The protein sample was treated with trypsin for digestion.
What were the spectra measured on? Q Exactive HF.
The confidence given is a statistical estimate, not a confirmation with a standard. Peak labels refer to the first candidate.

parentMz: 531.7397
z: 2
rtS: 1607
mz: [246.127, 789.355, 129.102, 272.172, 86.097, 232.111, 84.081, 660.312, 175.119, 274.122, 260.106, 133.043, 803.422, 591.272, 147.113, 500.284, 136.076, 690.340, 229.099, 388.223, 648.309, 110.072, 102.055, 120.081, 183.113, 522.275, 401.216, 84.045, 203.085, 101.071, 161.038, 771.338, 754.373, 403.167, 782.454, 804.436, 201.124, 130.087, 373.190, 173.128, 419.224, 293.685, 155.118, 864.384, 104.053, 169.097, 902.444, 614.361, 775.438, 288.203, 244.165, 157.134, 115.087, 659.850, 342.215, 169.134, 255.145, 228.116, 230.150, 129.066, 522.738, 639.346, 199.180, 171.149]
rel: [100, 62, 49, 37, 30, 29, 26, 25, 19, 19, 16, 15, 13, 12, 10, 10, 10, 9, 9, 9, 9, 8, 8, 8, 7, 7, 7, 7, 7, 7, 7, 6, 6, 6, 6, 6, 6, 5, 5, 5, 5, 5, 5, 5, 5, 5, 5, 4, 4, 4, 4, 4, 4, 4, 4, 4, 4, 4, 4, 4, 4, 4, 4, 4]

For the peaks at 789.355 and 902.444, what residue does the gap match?
The peaks are 113.089 apart, matching leucine or isoleucine (L/I) with residue mass 113.084.

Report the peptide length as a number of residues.
Residues: 8.

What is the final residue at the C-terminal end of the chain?
Arginine, R.

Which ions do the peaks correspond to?
175.119 = y1 | 272.172 = y2 | 401.216 = y3 | 500.284 = y4 | 660.312 = y5 | 789.355 = y6 | 902.444 = y7 | 274.122 = b2 | 403.167 = b3 | 255.145 = y2-17 | 771.338 = y6-18 | 133.043 = a1 | 246.127 = a2 | 522.738 = parent-18^2 | 84.045 = imm E-18 | 86.097 = imm L/I | 102.055 = imm E

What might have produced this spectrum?
C(cam)IEC(cam)VEPR (0.99)
Further peaks fit a co-eluting peptide: C(cam)VLVGDGGTGK (2+, m/z 531.77): 147.113 = y1 | 260.106 = b2 | 373.190 = b3 | 419.224 = y5 | 591.272 = y7 | 690.340 = y8 | 803.422 = y9